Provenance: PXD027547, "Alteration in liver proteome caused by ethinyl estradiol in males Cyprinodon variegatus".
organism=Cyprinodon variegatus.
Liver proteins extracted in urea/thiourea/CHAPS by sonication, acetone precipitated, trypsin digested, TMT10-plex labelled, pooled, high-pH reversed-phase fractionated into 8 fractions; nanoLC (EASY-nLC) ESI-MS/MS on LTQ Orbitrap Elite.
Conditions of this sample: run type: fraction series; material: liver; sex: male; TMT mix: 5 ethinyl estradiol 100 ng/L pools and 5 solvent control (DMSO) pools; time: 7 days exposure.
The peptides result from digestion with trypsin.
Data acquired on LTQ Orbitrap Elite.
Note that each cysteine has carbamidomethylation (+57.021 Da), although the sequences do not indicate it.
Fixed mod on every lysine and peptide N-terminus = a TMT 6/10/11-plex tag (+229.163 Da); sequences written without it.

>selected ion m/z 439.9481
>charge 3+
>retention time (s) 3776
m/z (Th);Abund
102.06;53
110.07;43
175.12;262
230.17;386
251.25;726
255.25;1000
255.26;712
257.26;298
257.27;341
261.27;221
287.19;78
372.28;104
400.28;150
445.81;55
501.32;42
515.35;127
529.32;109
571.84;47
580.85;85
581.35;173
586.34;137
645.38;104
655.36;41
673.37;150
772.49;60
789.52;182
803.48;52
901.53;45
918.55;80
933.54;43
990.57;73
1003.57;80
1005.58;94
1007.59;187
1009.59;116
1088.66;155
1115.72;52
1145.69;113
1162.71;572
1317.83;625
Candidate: GIEGSLKR
Confidence: confident, 99%
PTMs: only the fixed ones
Elemental formula: C52[13C]8H106N14[15N]2O16
Mass error: +3.3 ppm
Intensity explained: 34%
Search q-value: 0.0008
Protein: Hydroxyacyl-coenzyme A dehydrogenase, mitochondrial (A0A3Q2DM26)
Organism: Cyprinodon variegatus
Observed mass: 1316.822 Da
Residues the ladder does not order: L6-K7
Assigned peaks: 175.12 [y1], 789.52 [y5], 918.55 [y6], 287.19 [b1], 400.28 [b2], 529.32 [b3], 586.34 [b4], 673.37 [b5], 515.35 [y2-NH3], 772.49 [y5-NH3], 901.53 [y6-NH3], 655.36 [b5-H2O], 372.28 [a2], 501.32 [a3], 645.38 [a5], 1317.83 [p], 102.06 [Imm-E], 230.17 [cleaved tag]